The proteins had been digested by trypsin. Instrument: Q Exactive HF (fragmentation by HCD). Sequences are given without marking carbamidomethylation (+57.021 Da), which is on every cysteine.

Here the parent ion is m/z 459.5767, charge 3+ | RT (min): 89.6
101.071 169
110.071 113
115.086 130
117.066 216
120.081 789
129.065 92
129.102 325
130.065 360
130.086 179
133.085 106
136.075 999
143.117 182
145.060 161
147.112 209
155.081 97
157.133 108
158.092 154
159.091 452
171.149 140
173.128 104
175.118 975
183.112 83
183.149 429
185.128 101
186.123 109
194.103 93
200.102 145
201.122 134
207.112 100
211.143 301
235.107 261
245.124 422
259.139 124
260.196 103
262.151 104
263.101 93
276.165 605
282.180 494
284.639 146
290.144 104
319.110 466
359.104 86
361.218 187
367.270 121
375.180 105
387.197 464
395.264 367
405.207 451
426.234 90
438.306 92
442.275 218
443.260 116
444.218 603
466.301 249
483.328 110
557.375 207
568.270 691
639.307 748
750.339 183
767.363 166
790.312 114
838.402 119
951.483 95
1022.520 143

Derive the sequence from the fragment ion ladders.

Converting the precursor at m/z 459.5767 (3+) to neutral mass gives 1375.708 Da.

y ladder (C-terminus first), start = water + proton (19.018):
y1 175.118: +156.100 = R
y2 276.165: +101.047 = T
y3 405.207: +129.042 = E
y4 568.270: +163.063 = Y
y5 639.307: +71.037 = A
y6 767.363: +128.056 = Q
y7 838.402: +71.039 = A
y8 951.483: +113.081 = L/I
y9 1022.520: +71.037 = A
MH+ minus the last y ion: 354.20 = a gap, not read here

Start at 1.007 (a proton) and follow the b series from the N-terminus:
b2 145.060: +144.053 = a gap that could be G + S
b(n) 426.234: +281.174 = a gap, not read here

Given the precursor mass, the b ion at 145.060 and the y ion at 1022.520 break bonds that are 210.14 apart: a gap that could be L/I + P

Reading, N- to C-terminus: <144.053><210.14>ALAQAYETR (unresolved stretches are given as masses). Any L could be I.

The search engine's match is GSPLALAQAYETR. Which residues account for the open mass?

Gap 144.053 -> GS (144.053)
Gap 210.14 -> PL (210.137)
Total: 1375.710 Da calculated, 1375.708 Da from the precursor.

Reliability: very strong
Fragment assignments:
101.07	Imm-Q
117.07	a2
136.08	Imm-Y
145.06	b2
157.13	int LA-CO
158.09	y1-NH3
175.12	y1
183.15	int PL-CO
185.13	int LA
194.10	y3-H2O²⁺
200.10	int AQ
207.11	int AY-CO
211.14	int PL
235.11	int AY
259.14	y2-NH3
276.17	y2
282.18	int PLA
284.64	y4²⁺
375.18	y6-H2O²⁺
387.20	y3-H2O
395.26	int PLAL
405.21	y3
426.23	b5
466.30	int PLALA
568.27	y4
639.31	y5
750.34	y6-NH3
767.36	y6
838.40	y7
951.48	y8
1022.52	y9